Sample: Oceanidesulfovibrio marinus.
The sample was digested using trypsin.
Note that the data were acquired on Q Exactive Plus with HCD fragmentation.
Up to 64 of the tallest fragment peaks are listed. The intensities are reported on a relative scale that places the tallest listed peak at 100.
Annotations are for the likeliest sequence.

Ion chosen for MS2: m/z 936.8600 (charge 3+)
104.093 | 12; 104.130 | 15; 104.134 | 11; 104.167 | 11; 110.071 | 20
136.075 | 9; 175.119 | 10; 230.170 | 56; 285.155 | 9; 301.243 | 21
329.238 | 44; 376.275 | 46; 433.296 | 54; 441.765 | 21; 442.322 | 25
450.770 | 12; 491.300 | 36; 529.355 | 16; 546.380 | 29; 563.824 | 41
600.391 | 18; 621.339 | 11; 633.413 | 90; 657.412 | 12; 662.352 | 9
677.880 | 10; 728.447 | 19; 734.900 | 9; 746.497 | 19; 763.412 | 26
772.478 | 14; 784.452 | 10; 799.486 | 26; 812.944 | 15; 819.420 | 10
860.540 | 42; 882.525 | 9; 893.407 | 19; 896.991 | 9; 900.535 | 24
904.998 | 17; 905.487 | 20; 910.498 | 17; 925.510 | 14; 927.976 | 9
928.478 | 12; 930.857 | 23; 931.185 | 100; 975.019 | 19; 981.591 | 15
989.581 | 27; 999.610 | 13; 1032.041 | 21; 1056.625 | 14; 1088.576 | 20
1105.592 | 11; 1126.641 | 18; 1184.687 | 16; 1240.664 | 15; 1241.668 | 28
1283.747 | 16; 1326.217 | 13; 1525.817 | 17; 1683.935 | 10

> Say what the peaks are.
376.275: y1 +K(tmt)
433.296: y2 +G
546.380: y3 +L
633.413: y4 +S
746.497: y5 +I
860.540: y6 +N
989.581: y7 +E
1126.641: y8 +H
563.824: y8^2
1241.668: y9 +D
621.339: y9^2
677.880: y10^2 +L
734.900: y11^2 +N
1525.817: y12 +G
763.412: y12^2
812.944: y13^2 +V
905.487: y15^2 +GQ
1240.664: y23^2
329.238: b1 +(tmt)-V
442.322: b2 +L
529.355: b3 +S
600.391: b4 +A
657.412: b5 +G
728.447: b6 +A
799.486: b7 +A
900.535: b8 +T
999.610: b9 +V
1056.625: b10 +G
1184.687: b11 +Q
1283.747: b12 +V
910.498: b17^2
975.019: b18^2 +E
1032.041: b19^2 +N
1088.576: b20^2 +I
882.525: b8-H2O
981.591: b9-H2O
301.243: a1
930.857: prec-H2O^3
931.185: prec-NH3^3
285.155: int. VGQ
110.071: H immonium
230.170: intact tag

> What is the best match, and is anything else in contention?
1. (tmt)-VLSAGAATVGQVGNLDHENISLGK(tmt) (99%)

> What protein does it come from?
Large ribosomal subunit protein uL2 (rplB, A0A6P1ZCN1), residues 184 to 207.

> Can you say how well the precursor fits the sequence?
The expected m/z is 936.8588, making the error +1.2 ppm.

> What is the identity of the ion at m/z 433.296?
That peak, m/z 433.296, is y2: the last 2 residues (GK), charge 1+.

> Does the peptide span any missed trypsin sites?
None were missed.